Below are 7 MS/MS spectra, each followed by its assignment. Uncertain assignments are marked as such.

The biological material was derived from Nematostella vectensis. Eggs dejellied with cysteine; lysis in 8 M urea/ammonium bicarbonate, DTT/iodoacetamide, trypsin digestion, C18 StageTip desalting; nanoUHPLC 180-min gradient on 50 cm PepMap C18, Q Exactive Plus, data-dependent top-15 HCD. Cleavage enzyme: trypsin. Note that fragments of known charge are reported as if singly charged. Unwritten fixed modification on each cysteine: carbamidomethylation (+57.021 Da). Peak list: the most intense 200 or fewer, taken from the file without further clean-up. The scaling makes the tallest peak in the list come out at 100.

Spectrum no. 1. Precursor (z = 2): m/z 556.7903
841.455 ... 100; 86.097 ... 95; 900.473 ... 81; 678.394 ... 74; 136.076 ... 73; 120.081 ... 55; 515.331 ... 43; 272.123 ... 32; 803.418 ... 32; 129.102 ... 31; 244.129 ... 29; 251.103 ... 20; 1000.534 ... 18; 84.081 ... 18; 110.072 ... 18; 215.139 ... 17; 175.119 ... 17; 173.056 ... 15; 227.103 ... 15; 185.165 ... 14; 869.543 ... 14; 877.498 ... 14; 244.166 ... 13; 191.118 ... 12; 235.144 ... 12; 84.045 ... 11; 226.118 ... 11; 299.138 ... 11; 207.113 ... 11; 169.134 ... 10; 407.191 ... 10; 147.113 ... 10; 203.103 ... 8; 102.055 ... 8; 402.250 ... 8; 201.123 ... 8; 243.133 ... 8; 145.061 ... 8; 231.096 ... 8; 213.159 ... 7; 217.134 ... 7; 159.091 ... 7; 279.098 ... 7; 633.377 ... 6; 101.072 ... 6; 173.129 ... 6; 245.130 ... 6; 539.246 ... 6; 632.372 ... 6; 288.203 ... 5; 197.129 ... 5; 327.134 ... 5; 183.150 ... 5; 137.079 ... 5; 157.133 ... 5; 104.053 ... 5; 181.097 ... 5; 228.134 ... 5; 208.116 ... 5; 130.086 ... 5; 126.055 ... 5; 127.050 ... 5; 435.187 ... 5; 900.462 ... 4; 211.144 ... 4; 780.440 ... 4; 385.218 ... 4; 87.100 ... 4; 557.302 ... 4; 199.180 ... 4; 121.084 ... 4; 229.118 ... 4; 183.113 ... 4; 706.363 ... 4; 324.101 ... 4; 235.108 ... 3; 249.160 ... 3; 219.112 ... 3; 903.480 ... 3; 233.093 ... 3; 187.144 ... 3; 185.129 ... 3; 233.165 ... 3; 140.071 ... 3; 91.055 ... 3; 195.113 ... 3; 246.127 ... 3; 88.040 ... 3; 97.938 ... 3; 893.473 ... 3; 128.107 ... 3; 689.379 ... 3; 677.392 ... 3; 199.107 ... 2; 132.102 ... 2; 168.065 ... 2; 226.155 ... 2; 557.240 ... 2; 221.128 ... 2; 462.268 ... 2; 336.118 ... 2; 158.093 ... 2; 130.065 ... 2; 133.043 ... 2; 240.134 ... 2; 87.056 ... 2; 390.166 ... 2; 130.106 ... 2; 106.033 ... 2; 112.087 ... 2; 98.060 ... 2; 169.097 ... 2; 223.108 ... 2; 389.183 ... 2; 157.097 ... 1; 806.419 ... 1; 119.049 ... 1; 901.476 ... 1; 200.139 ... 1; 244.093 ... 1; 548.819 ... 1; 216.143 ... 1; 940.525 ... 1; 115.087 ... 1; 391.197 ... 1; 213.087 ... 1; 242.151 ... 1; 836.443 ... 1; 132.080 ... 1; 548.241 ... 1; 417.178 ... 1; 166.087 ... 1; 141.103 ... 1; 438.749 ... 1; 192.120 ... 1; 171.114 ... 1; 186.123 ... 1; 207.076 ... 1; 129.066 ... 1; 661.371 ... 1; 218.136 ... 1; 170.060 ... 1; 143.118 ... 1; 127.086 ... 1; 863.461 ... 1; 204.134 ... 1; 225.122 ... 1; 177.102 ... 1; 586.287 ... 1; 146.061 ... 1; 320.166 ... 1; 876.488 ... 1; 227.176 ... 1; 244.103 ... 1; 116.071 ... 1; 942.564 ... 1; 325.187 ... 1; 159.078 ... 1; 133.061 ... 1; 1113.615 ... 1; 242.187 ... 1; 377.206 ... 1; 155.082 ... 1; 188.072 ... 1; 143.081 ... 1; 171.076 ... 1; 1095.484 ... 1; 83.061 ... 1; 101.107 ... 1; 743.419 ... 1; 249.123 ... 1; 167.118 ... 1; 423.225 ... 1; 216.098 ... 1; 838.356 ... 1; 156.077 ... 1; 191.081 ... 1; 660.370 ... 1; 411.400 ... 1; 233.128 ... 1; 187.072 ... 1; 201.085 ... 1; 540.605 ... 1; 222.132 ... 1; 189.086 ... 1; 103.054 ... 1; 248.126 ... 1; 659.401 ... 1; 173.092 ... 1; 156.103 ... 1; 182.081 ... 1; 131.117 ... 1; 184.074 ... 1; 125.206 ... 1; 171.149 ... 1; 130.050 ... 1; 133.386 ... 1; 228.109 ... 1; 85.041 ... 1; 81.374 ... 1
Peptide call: N[Deamidated]GVYYLNLR
Estimated probability: 98%
Matched peaks: y1 +R at 175.119 | y2 +L at 288.203 | y3 +N at 402.250 | y4 +L at 515.331 | y5 +Y at 678.394 | y6 +Y at 841.455 | y7 +V at 940.525 | b2 +N[Deamidated]G at 173.056 | b3 +V at 272.123 | b4 +Y at 435.187 | y1-NH3 at 158.093 | y3-NH3 at 385.218 | y5-NH3 at 661.371 | b4-H2O at 417.178 | a1 at 88.040 | a2 at 145.061 | a3 at 244.129 | a4 at 407.191 | int GV-CO at 129.102 | int GV at 157.097 | int LN-CO at 200.139 | int LN at 228.134 | int YY-CO at 299.138 | int YY at 327.134 | int YLN at 391.197 | L/I immonium at 86.097 | N immonium at 87.056 | R-NH3 immonium at 112.087 | Y immonium at 136.076 | L/I immonium isotope at 87.100 | Y immonium isotope at 137.079 | a3 isotope at 245.130

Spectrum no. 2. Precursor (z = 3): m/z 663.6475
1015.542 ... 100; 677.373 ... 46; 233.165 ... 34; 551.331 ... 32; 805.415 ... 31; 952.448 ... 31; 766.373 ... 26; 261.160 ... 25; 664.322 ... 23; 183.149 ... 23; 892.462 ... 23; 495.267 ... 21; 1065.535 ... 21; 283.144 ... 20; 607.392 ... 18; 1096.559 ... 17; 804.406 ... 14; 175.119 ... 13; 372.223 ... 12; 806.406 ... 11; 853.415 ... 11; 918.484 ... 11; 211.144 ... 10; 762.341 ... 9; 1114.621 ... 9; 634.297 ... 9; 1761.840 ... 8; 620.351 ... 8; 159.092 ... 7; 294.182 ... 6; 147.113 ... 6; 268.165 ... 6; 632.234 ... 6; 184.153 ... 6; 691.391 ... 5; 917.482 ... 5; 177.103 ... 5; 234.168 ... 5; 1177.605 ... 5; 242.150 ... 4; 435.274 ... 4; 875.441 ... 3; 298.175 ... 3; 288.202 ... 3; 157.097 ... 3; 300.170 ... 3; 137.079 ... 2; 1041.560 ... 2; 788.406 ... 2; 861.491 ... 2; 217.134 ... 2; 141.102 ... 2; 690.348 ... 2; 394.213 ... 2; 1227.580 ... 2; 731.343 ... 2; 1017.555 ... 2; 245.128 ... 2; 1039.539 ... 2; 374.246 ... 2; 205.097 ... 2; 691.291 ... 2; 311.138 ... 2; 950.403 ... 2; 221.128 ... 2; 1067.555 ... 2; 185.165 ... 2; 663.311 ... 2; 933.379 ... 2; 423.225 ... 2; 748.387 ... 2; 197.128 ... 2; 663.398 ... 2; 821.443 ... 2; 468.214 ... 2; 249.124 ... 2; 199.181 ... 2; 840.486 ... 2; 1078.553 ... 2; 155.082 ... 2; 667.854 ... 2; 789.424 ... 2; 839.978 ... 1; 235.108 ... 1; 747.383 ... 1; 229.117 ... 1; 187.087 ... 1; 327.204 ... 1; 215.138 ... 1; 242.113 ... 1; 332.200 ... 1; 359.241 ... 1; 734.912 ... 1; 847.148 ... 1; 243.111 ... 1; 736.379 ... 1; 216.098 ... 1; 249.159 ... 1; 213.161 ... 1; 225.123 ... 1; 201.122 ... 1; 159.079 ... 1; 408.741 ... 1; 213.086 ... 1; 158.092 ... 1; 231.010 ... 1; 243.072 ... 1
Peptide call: LQN[Deamidated]GYNAMGFSQGGQFLR
Estimated probability: 75%
Close rivals: LQNGYN[Deamidated]AMGFSQGGQFLR [20%]
Matched peaks for the first candidate: y1 +R at 175.119 | y2 +L at 288.202 | y3 +F at 435.274 | y5 +GQ at 620.351 | y6 +G at 677.373 | y8 +SQ at 892.462 | y9 +F at 1039.539 | y10 +G at 1096.559 | y11 +M at 1227.580 | b2 +LQ at 242.150 | b7 at 762.341 | b9 +MG at 950.403 | y1-NH3 at 158.092 | y7-NH3 at 788.406 | y8-NH3 at 875.441 | y10-H2O at 1078.553 | b2-NH3 at 225.123 | b9-NH3 at 933.379

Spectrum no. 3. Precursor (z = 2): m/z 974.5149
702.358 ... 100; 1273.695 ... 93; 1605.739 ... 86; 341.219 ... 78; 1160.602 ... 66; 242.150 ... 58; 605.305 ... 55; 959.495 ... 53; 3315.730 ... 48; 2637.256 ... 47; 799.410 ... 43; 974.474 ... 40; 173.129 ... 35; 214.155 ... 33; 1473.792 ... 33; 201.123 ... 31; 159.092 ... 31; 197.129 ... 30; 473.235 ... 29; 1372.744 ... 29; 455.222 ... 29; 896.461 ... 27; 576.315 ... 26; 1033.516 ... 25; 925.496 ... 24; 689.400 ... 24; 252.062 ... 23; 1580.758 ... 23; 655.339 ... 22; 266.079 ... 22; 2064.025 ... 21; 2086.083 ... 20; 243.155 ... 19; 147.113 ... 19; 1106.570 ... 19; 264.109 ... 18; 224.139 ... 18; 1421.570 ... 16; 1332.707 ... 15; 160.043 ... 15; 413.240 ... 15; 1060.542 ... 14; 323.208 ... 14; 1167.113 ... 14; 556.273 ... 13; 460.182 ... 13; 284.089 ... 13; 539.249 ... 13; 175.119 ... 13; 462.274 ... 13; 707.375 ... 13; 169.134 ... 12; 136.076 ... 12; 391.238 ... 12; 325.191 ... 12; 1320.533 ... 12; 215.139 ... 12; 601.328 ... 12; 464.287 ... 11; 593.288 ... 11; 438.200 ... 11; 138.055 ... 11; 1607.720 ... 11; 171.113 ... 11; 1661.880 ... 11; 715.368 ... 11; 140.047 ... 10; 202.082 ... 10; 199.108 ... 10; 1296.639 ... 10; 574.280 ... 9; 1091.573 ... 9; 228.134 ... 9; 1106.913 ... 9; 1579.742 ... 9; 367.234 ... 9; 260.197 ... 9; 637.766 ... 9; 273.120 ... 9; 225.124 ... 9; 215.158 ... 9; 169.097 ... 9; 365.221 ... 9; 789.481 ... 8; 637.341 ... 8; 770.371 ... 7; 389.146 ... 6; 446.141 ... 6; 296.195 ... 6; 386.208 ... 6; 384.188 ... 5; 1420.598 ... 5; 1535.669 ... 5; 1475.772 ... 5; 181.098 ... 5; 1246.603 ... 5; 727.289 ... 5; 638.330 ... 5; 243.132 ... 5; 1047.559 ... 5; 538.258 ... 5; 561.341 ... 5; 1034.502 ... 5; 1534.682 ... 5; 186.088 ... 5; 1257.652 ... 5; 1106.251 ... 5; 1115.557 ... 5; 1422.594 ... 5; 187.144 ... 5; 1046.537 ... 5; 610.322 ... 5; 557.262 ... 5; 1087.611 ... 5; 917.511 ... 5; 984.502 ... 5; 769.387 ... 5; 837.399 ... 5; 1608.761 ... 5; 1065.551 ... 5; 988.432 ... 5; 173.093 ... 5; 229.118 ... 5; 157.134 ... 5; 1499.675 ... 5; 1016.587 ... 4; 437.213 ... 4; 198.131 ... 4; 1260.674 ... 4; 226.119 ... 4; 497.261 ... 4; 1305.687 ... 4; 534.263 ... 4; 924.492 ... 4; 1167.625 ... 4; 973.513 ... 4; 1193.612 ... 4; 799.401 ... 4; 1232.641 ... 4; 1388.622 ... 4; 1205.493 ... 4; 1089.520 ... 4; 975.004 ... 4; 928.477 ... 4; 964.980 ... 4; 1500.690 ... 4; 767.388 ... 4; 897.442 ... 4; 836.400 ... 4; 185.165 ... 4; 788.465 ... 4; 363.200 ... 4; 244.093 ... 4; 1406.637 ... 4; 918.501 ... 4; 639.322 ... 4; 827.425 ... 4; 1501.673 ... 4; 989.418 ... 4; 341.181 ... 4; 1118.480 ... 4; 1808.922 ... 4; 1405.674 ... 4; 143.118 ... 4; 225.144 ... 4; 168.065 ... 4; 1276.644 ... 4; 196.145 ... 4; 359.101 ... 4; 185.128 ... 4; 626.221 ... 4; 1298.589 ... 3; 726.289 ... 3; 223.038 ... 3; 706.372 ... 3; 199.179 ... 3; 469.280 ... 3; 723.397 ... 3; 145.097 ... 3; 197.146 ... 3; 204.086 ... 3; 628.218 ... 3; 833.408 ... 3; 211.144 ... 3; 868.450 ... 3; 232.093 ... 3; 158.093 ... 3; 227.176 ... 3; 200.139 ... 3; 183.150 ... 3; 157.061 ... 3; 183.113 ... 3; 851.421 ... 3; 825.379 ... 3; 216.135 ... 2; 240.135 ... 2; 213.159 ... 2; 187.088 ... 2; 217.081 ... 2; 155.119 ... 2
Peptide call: SLSNATVINEEVLNAMLK as its M+2 isotope
Estimated probability: 90%
Matched peaks: y1 +K at 147.113 | y2 +L at 260.197 | y3 +M at 391.238 | y4 +A at 462.274 | y5 +N at 576.315 | y6 +L at 689.400 | y7 +V at 788.465 | y8 +E at 917.511 | y10 +NE at 1160.602 | y11 +I at 1273.695 | y11++ at 637.341 | y12 +V at 1372.744 | y13 +T at 1473.792 | b2 +SL at 201.123 | b5 +SNA at 473.235 | b6 +T at 574.280 | b2-H2O at 183.113 | b4-H2O at 384.188 | b5-H2O at 455.222 | b6-H2O at 556.273 | b6-NH3 at 557.262 | b7-H2O at 655.339 | a2 at 173.129 | parent++ at 973.513 | int SNA at 273.120

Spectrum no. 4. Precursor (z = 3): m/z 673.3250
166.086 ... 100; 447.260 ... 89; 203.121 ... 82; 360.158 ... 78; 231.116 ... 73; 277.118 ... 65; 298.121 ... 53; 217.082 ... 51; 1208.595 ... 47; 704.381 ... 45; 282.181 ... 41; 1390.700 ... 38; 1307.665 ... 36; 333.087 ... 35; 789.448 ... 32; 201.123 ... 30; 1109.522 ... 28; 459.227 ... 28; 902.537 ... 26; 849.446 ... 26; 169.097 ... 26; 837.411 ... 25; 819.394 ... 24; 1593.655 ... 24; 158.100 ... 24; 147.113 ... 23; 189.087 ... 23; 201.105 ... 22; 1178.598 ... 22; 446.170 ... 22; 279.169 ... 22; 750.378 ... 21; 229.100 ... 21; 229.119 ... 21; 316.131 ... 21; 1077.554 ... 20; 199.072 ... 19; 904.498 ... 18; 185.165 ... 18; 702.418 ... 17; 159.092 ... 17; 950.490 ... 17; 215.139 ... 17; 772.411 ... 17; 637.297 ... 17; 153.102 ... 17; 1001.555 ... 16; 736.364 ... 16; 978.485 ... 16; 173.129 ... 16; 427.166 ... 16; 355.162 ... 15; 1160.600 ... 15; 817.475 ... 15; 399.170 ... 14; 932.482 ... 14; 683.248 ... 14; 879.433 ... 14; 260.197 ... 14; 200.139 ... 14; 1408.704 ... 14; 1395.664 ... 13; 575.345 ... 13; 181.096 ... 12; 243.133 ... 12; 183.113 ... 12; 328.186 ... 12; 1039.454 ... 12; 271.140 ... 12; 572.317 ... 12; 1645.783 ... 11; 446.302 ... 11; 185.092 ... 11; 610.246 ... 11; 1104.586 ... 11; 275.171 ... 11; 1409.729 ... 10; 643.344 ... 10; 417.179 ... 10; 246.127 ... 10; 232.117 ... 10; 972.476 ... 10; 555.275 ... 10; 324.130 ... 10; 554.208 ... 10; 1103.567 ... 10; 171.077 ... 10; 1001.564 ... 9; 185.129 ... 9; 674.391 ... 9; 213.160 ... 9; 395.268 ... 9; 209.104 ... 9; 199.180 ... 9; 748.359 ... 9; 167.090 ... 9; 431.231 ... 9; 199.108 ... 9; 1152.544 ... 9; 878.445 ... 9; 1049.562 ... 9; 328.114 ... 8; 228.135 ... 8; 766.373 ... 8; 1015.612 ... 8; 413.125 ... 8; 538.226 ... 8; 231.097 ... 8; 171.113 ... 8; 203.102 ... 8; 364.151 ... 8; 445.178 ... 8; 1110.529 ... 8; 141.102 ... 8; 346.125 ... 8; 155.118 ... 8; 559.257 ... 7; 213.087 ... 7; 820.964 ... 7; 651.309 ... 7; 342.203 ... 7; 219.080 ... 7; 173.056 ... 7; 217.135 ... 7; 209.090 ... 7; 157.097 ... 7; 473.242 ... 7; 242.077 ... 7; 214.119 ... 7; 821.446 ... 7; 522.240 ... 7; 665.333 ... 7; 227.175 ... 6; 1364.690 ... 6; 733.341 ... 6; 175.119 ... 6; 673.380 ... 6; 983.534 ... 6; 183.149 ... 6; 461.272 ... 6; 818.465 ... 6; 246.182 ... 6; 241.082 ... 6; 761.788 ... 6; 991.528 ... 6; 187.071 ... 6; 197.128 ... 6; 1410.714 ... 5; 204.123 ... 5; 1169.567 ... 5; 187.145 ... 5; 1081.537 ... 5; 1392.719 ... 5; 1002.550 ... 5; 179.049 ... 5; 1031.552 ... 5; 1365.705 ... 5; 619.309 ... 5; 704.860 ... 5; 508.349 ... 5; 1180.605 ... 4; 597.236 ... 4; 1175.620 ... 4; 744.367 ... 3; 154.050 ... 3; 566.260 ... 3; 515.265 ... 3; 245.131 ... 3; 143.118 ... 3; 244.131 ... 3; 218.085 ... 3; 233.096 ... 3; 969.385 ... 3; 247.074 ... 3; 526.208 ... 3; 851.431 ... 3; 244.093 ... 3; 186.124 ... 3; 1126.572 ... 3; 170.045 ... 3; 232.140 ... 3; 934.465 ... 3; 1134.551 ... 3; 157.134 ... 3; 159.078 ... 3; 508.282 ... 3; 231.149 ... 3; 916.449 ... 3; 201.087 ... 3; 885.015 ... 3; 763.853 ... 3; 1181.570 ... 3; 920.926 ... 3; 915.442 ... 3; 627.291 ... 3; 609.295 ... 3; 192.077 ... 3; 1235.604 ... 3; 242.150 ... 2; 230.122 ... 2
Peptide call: MVEVLAEEAHVVTPMSEF
Estimated probability: 99%
Matched peaks: y1 +F at 166.086 | y5 at 610.246 | b2 +MV at 231.116 | b3 +E at 360.158 | b4 +V at 459.227 | b5 +L at 572.317 | b6 +A at 643.344 | b9 +EEA at 972.476 | b10 +H at 1109.522 | b10++ at 555.275 | b11 +V at 1208.595 | b12 +V at 1307.665 | b13 +T at 1408.704 | b13++ at 704.860 | y2-H2O at 277.118 | y3-H2O at 364.151 | b13-H2O at 1390.700 | b14-H2O++ at 744.367 | a2 at 203.121 | a4 at 431.231 | a10 at 1081.537 | a11 at 1180.605 | int PMS-H2O at 298.121 | int PMS at 316.131 | int VEV at 328.186 | int EVL at 342.203 | int TPMS at 417.179 | int PMSE at 445.178 | y1 isotope at 167.090 | a2 isotope at 204.123 | b2 isotope at 232.117 | b10 isotope at 1110.529

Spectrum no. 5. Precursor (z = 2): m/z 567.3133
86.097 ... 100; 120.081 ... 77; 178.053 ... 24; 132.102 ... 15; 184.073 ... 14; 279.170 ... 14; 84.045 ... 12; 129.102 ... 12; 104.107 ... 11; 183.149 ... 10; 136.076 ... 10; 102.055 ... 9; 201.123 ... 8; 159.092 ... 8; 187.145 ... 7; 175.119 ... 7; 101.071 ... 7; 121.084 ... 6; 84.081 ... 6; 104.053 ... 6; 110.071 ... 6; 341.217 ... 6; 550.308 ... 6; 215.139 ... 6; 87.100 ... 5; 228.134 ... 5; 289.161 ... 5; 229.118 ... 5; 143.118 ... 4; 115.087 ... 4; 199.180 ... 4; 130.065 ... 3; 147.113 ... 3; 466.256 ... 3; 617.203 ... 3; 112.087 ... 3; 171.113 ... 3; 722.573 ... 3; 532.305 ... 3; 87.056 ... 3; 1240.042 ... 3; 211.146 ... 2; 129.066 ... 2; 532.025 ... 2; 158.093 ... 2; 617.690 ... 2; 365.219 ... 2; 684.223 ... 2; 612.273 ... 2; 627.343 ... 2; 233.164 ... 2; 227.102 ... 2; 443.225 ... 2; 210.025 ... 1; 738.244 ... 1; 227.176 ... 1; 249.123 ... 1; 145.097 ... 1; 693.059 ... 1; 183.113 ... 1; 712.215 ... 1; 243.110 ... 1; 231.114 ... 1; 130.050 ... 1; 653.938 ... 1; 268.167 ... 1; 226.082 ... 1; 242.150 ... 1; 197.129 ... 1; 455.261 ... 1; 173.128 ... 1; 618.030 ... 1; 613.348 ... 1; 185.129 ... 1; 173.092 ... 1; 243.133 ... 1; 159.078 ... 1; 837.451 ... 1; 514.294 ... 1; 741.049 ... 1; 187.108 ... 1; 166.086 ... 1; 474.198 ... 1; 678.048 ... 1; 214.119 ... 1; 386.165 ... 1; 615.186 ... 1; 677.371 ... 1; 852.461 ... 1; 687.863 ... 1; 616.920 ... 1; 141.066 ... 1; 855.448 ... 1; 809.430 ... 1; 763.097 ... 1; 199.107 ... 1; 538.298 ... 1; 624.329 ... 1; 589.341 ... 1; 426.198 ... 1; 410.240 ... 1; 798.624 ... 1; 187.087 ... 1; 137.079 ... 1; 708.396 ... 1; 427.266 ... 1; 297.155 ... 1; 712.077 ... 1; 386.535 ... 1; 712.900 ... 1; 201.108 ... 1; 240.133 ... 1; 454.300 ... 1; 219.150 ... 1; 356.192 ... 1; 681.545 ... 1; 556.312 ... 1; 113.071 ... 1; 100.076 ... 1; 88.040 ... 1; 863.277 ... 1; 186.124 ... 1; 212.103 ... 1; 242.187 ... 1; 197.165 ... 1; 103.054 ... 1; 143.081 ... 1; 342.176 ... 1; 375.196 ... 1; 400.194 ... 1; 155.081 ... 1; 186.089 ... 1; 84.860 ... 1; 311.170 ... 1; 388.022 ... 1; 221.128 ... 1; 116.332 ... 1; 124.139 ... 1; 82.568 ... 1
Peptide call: LGANVTAVEFL
Estimated probability: 65%
Matched peaks: y1 +L at 132.102 | y2 +F at 279.170 | b2 +LG at 171.113 | b3 +A at 242.150 | b4 +N at 356.192 | b5 +V at 455.261 | b6 +T at 556.312 | b7 +A at 627.343 | b9 +VE at 855.448 | b6-H2O at 538.298 | b8-H2O at 708.396 | b9-H2O at 837.451 | a2 at 143.118 | a5 at 427.266 | int GA-CO at 101.071 | int GA at 129.066 | int TA-CO at 145.097 | int TA-H2O at 155.081 | int AN-CO at 158.093 | int TA at 173.092 | int VT-CO at 173.128 | int VT-H2O at 183.113 | int AN at 186.089 | int NV-CO at 186.124 | int VT at 201.123 | int NV at 214.119 | int VE at 229.118 | int GAN at 243.110 | int GANV at 342.176 | E-H2O immonium at 84.045 | L/I immonium at 86.097 | N immonium at 87.056 | E immonium at 102.055 | F immonium at 120.081 | L/I immonium isotope at 87.100 | F immonium isotope at 121.084

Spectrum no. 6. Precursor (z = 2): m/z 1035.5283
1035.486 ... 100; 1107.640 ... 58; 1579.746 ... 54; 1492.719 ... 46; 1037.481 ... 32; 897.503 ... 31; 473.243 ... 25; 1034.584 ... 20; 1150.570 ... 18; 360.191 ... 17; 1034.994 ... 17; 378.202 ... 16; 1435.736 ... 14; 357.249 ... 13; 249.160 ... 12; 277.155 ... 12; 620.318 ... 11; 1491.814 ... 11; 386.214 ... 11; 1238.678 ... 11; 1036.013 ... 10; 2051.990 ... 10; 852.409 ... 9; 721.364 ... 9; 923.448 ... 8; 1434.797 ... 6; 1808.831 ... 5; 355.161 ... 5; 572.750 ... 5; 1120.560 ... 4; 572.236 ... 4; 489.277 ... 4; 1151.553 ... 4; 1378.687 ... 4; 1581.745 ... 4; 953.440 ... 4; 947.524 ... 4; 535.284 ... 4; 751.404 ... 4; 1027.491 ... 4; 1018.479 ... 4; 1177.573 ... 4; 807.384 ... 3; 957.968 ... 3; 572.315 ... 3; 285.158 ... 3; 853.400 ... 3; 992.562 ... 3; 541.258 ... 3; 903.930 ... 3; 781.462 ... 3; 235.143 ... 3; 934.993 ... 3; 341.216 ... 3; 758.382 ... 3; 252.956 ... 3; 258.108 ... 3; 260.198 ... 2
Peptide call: LYTLSGGDIINAMTFSPNR
Estimated probability: 90%
Matched peaks: y3 +PNR at 386.214 | y4 +S at 473.243 | y5 +F at 620.318 | y6 +T at 721.364 | y7 +M at 852.409 | y8 +A at 923.448 | y9 +N at 1037.481 | y10 +I at 1150.570 | y12 +DI at 1378.687 | y14 +GG at 1492.719 | y15 +S at 1579.746 | b2 +LY at 277.155 | b3 +T at 378.202 | b8 at 807.384 | b3-H2O at 360.191 | a2 at 249.160 | int IIN at 341.216

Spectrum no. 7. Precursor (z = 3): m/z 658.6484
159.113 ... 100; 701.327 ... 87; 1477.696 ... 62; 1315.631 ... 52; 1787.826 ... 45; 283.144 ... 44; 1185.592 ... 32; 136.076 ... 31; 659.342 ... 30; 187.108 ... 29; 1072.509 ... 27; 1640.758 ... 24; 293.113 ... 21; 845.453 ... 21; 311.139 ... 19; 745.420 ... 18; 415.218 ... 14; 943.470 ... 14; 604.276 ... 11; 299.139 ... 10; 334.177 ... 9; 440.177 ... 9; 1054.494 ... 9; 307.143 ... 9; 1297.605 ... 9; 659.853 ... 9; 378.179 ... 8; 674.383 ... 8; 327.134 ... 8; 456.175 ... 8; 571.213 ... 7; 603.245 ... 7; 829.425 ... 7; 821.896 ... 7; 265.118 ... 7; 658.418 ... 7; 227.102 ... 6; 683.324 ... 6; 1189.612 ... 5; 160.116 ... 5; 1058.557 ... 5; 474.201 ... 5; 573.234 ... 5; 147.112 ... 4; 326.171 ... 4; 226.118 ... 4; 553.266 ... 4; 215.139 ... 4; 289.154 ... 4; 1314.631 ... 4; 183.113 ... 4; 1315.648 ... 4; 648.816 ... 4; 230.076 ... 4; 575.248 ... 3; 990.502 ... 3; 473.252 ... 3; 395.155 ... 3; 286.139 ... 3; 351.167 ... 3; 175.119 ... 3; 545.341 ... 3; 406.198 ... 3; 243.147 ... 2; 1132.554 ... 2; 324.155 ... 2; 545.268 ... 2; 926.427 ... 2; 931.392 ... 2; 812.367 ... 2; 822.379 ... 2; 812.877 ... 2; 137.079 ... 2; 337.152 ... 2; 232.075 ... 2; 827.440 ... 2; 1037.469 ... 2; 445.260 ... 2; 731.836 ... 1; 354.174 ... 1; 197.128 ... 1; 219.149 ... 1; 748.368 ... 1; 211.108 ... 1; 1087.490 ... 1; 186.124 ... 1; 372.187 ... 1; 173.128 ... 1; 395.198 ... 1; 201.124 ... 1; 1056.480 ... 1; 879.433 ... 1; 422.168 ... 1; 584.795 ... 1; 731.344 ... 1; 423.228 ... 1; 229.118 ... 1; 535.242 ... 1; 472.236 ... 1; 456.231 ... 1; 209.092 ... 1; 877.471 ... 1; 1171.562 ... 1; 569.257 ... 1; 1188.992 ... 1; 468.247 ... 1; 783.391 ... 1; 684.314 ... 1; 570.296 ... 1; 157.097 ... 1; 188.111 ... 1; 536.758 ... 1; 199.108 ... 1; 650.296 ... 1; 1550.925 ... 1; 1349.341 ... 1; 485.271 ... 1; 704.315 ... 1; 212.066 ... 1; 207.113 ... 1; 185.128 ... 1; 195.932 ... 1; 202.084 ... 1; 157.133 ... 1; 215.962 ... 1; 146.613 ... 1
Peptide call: SVFYYEIENKPPEACK
Estimated probability: 99%
Matched peaks: y1 +K at 147.112 | y2 +C at 307.143 | y3 +A at 378.179 | y5 +PE at 604.276 | y6 +P at 701.327 | y6++ at 351.167 | y7 +K at 829.425 | y7++ at 415.218 | y8 +N at 943.470 | y8++ at 472.236 | y9 +E at 1072.509 | y9++ at 536.758 | y10 +I at 1185.592 | y11 +E at 1314.631 | y12 +Y at 1477.696 | y13 +Y at 1640.758 | y14 +F at 1787.826 | b2 +SV at 187.108 | b3 +F at 334.177 | y6-H2O at 683.324 | y9-H2O at 1054.494 | y11-NH3 at 1297.605 | y11-H2O++ at 648.816 | y13-NH3++ at 812.367 | a2 at 159.113 | int PE-CO at 199.108 | int PE-H2O at 209.092 | int PE at 227.102 | int AC at 232.075 | int NK at 243.147 | int YE-CO at 265.118 | int FY-CO at 283.144 | int YE at 293.113 | int YY-CO at 299.139 | int FY at 311.139 | int PPE at 324.155 | int YY at 327.134 | int ENK at 372.187 | int YEI at 406.198 | int YYE at 456.175 | int FYY at 474.201 | int IENK at 485.271 | int YEIE at 535.242 | int YYEI at 569.257 | int FYYE at 603.245 | Y immonium at 136.076 | Y immonium isotope at 137.079 | a2 isotope at 160.116 | b2 isotope at 188.111